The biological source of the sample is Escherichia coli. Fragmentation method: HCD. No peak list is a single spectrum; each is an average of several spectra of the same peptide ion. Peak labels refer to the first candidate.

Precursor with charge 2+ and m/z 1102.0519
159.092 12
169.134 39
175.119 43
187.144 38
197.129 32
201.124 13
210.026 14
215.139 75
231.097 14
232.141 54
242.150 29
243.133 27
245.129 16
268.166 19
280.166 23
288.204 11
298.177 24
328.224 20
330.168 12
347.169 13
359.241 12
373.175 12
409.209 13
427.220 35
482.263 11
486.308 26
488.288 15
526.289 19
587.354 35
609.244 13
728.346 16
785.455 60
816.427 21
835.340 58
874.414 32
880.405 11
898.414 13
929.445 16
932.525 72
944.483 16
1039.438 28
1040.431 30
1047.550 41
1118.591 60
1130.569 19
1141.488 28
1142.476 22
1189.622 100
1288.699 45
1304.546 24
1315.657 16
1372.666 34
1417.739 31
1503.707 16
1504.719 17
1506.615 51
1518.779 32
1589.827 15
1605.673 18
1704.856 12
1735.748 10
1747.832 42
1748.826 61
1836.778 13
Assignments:
- 159.092: imm(W)
- 175.119: y1+
- 187.144: a2+
- 197.129: b2-H2O+
- 215.139: b2+
- 288.204: y2+
- 328.224: b3+
- 486.308: y4+
- 587.354: y5+
- 816.427: y7+
- 874.414: y15++
- 929.445: y16-H2O++
- 944.483: y8+
- 1130.569: y9+
- 1315.657: y11+
- 1372.666: y12+
- 1503.707: y13+
- 1504.719: y13+ isotope
- 1747.832: y15+
- 1748.826: y15+ isotope
Interpretation: TLLQPFMGGQWQNDTPTLR - 0.99
Modifications: none
Elemental formula: C98H151N27O29S
Monoisotopic mass: 2202.0892 Da
Cleavages seen: 13 of 18
Protein match: Uncharacterized protein YbaE (ybaE, P46890)
Residues: 106-124
Species: Escherichia coli
Residues the ladder does not order: T1-L2, P5-F6, G9-Q10, N13-D14, P16-T17